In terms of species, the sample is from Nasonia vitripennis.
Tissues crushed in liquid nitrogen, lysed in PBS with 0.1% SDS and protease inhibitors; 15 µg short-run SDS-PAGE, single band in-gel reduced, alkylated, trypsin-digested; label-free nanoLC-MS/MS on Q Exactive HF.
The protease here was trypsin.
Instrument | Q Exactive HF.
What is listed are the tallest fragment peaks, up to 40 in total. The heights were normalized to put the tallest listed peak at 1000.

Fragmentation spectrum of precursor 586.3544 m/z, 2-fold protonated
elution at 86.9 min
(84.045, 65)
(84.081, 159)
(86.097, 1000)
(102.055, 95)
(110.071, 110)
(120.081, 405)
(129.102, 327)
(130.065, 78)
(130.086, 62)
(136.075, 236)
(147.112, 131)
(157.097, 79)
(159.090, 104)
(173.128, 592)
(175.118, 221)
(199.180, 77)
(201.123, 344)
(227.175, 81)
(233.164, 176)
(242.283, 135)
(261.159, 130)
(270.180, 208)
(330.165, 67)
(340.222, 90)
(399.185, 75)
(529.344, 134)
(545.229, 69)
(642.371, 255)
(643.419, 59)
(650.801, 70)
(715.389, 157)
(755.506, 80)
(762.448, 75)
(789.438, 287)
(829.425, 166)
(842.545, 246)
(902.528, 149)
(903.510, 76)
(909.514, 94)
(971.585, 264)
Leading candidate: SLESILQLLR
Conf.: very high
Error: -2.5 ppm
Protein: Uncharacterized protein (A0A7M7GG89)
Species: Nasonia vitripennis
Fragment annotation: imm. E-H2O (84.045) | imm. L/I (86.097) | imm. E (102.055) | a2 (173.128) | y1 (175.118) | internal IL-CO (199.180) | b2 (201.123) | internal IL (227.175) | b3 (330.165) | b4-H2O (399.185) | y4 (529.344) | y6 (755.506) | y7 (842.545) | y8 (971.585)